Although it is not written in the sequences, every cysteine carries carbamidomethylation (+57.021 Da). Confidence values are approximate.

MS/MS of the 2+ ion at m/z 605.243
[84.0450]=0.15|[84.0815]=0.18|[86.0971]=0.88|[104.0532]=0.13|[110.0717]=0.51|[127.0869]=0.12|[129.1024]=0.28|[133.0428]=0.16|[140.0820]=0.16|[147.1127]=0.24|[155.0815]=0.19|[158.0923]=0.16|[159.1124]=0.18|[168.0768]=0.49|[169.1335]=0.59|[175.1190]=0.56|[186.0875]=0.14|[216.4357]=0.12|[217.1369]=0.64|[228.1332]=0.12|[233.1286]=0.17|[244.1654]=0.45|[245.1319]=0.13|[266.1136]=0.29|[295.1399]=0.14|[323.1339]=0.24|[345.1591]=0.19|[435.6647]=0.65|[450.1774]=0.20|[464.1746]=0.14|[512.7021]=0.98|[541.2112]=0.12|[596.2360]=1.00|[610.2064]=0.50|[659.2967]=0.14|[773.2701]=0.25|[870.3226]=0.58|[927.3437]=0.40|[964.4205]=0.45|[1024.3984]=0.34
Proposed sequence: QGPGPYCCDR (99%)
PTMs: only the fixed ones | Monoisotopic mass: 1208.4703 Da | Share of listed intensity explained: 57% | Neutral mass: 1208.471 Da | Order not shown by the fragments: C8-D9
Peak labels:
[84.0450]=0.15 (immonium Q-NH3)|[84.0815]=0.18 (?)|[86.0971]=0.88 (?)|[104.0532]=0.13 (?)|[110.0717]=0.51 (?)|[127.0869]=0.12 (int. GP-CO)|[129.1024]=0.28 (?)|[133.0428]=0.16 (immonium C(cam))|[140.0820]=0.16 (?)|[147.1127]=0.24 (?)|[155.0815]=0.19 (int. GP)|[158.0923]=0.16 (a2+)|[159.1124]=0.18 (?)|[168.0768]=0.49 (b2-H2O+)|[169.1335]=0.59 (?)|[175.1190]=0.56 (y1+)|[186.0875]=0.14 (b2+)|[216.4357]=0.12 (?)|[217.1369]=0.64 (?)|[228.1332]=0.12 (?)|[233.1286]=0.17 (?)|[244.1654]=0.45 (?)|[245.1319]=0.13 (?)|[266.1136]=0.29 (b3-NH3+)|[295.1399]=0.14 (?)|[323.1339]=0.24 (b4-NH3+)|[345.1591]=0.19 (?)|[435.6647]=0.65 (y6++)|[450.1774]=0.20 (y3+)|[464.1746]=0.14 (y7++)|[512.7021]=0.98 (y8++)|[541.2112]=0.12 (y9++)|[596.2360]=1.00 (precursor-H2O++)|[610.2064]=0.50 (y4+)|[659.2967]=0.14 (?)|[773.2701]=0.25 (y5+)|[870.3226]=0.58 (y6+)|[927.3437]=0.40 (y7+)|[964.4205]=0.45 (?)|[1024.3984]=0.34 (y8+)

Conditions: The analysed material came from Giardia duodenalis assemblage B. Sample details: strain: WBC6; material: trophozoites; genotype: wild type (untransfected); medium: modified TYI-S-33. Enzymatic digestion was performed using trypsin. Acquisition: HCD on Q Exactive HF.